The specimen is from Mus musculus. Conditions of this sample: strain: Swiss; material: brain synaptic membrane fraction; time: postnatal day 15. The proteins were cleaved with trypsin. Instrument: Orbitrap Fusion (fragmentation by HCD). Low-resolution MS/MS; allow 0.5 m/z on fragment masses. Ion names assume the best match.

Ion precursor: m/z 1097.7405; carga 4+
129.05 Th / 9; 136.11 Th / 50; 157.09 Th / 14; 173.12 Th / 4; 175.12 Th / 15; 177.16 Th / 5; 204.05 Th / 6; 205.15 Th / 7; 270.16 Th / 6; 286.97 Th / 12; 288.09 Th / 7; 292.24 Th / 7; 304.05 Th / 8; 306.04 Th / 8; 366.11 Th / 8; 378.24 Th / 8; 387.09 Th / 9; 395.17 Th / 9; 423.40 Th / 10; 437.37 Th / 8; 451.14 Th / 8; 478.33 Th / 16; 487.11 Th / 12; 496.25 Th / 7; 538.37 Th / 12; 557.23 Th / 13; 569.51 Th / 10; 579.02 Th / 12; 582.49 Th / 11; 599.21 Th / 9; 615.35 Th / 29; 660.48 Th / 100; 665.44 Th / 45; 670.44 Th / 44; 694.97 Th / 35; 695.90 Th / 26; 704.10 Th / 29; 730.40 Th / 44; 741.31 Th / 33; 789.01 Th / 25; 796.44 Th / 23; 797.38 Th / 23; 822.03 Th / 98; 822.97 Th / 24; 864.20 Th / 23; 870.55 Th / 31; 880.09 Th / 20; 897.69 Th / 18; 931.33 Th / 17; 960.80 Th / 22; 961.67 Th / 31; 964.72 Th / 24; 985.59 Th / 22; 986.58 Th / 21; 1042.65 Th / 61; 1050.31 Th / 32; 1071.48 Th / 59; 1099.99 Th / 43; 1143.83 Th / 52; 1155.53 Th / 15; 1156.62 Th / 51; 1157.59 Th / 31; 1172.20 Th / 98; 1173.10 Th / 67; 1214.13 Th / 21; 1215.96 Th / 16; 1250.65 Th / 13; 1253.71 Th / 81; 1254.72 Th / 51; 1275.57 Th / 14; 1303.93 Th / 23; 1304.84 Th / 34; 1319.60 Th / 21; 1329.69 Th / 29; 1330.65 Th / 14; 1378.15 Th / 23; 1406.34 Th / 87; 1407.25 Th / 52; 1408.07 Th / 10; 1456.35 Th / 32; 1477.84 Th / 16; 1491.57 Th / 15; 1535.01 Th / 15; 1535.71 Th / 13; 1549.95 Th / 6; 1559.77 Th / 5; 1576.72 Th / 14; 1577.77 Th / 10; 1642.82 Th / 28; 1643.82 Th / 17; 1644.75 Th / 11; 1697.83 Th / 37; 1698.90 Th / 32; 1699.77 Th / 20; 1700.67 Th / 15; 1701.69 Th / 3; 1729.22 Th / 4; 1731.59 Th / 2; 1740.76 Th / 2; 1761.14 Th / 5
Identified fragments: 129.05 is a1; 136.11 is imm Y; 157.09 is y1-18; 175.12 is y1; 270.16 is b2; 437.37 is y7(2+); 557.23 is b5; 579.02 is b11(2+); 615.35 is y5; 660.48 is b12(2+); 665.44 is y11(2+); 670.44 is b6; 704.10 is b13(2+); 741.31 is b7; 789.01 is b15(2+); 822.03 is y14(2+); 870.55 is b8; 985.59 is b9; 1099.99 is y18(2+); 1143.83 is y19(2+); 1156.62 is b11; 1157.59 is b11+i; 1172.20 is y20(2+); 1253.71 is y21(2+); 1303.93 is y22(2+); 1319.60 is b12; 1329.69 is y11; 1330.65 is y11+i; 1406.34 is y24(2+); 1477.84 is b14; 1491.57 is y26(2+); 1535.01 is y27(2+); 1559.77 is b15-17; 1576.72 is b15; 1577.77 is b15+i; 1642.82 is y14; 1643.82 is y14+i; 1740.76 is y15-17
Rank 1: RLSEALAEDGNYSAVGFTYGSDYYDPSEPTEEEEPSKQR isolated at M+1 (confidence 85%)
PTMs: none; Calculated mass: 4385.9360 Da; Bond coverage: 21 of 38; Protein's organism: Mus musculus; Measured neutral mass: 4386.933 Da (M+1 peak)